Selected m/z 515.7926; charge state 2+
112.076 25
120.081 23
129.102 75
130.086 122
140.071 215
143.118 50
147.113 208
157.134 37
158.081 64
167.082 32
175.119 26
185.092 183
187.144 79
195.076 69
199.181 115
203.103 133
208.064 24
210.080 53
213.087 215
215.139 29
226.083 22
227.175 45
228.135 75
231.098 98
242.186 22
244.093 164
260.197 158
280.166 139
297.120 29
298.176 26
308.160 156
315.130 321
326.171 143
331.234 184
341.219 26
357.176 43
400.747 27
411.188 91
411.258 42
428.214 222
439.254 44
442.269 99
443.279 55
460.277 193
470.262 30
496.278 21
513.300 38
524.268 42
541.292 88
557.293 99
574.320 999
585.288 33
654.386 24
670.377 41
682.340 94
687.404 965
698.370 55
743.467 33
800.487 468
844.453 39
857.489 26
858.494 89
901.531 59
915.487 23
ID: ETLLNQ(deam)AIK - 98%
Mods: deamidation on Q6; Formula: C45H79N11O16; Monoisotopic mass: 1029.5706 Da; Explained intensity: 75%; Species: Homo sapiens; Measured neutral mass: 1029.571 Da
What each peak is: 574.320: y_5 | 687.404: y_6 | 800.487: y_7 | 315.130: int(NQ(deam)A) | 428.214: int(LNQ(deam)A) | 213.087: b_2-H2O | 147.113: y_1 | 460.277: y_4 | 331.234: y_3 | 244.093: int(NQ(deam)) | 260.197: y_2 | 326.171: b_3-H2O | 203.103: a_2 | 130.086: y_1-NH3 | 199.181: int(LL-CO) | 442.269: y_8-H2O²⁺ | 557.293: y_5-NH3 | 231.098: b_2 | 682.340: b_6-H2O | 187.144: int(TL-CO) | 228.135: int(LN) | 129.102: y_1-H2O | 901.531: y_8 | 227.175: int(LL) | 439.254: b_4-H2O | 357.176: int(LNQ(deam)) | 670.377: y_6-NH3 | 470.262: int(LLNQ(deam)) | 215.139: int(TL) | 400.747: y_7²⁺ | 341.219: int(LLN) | 242.186: y_2-H2O

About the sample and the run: Sampled organism(s): Homo sapiens. enzyme=trypsin. Fragmentation = HCD.